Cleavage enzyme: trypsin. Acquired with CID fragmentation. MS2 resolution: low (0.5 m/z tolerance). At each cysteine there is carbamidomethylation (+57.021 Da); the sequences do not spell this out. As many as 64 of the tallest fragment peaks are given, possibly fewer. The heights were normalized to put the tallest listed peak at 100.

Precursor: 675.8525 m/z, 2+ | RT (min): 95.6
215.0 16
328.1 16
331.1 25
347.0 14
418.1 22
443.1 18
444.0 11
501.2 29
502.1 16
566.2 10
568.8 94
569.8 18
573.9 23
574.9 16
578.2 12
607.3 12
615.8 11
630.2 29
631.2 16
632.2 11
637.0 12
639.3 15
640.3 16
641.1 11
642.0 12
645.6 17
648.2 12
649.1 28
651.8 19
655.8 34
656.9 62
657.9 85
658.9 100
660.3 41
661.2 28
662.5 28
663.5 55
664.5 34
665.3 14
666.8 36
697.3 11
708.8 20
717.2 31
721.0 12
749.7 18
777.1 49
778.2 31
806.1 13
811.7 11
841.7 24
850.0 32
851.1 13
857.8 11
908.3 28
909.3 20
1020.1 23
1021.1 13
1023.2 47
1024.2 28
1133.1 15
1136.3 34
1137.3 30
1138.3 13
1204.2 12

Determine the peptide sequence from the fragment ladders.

Charge 2+ and m/z 675.8525 put the neutral mass of the precursor at 1349.690 Da.

Starting from water plus a proton (19.018), the y series reads from the C-terminus:
y ion 331.1: +312.1 = possibly R + R
y ion 501.2: +170.1 = a gap consistent with A + V, or G + L/I
y ion 630.2: +129.0 = E
y ion 777.1: +146.9 = F
y ion 908.3: +131.2 = M
y ion 1023.2: +114.9 = D
y ion 1136.3: +113.1 = L/I
The whole peptide (MH+) lies 214.4 above the last y ion, matching a gap consistent with D + V, or L/I + T

The b series is read from the N-terminus and starts from a proton (1.007):
b2 215.0: +214.0 = a gap consistent with D + V, or L/I + T
b3 328.1: +113.1 = L/I
b4 443.1: +115.0 = D
b5 573.9: +130.8 = M
b6 721.0: +147.1 = F
b7 850.0: +129.0 = E
b9 1020.1: +170.1 = a gap consistent with A + V, or G + L/I
b10 1133.1: +113.0 = L/I
b11 1204.2: +71.1 = A
Last b -> MH+ - H2O (whole peptide): 128.5 = K/Q

Together the steps give <214.0>LDMFE<170.1>LA(K/Q), with each open stretch written as its mass. L = Leu or Ile.

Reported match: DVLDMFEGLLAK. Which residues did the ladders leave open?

214.0: DV, 214.095 by calculation
170.1: GL, 170.106 by calculation
Total: 1349.690 Da calculated, 1349.690 Da from the precursor.

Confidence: near certain, 99%
Ion assignments:
| m/z | ion |
|---|---|
| 215.0 | b2 |
| 328.1 | b3 |
| 331.1 | y3 |
| 443.1 | b4 |
| 501.2 | y5 |
| 568.8 | y10++ |
| 573.9 | b5 |
| 630.2 | y6 |
| 666.8 | parent-H2O++ |
| 721.0 | b6 |
| 777.1 | y7 |
| 778.2 | y7 13C |
| 850.0 | b7 |
| 851.1 | b7 13C |
| 908.3 | y8 |
| 909.3 | y8 13C |
| 1020.1 | b9 |
| 1021.1 | b9 13C |
| 1023.2 | y9 |
| 1024.2 | y9 13C |
| 1133.1 | b10 |
| 1136.3 | y10 |
| 1137.3 | y10 13C |
| 1204.2 | b11 |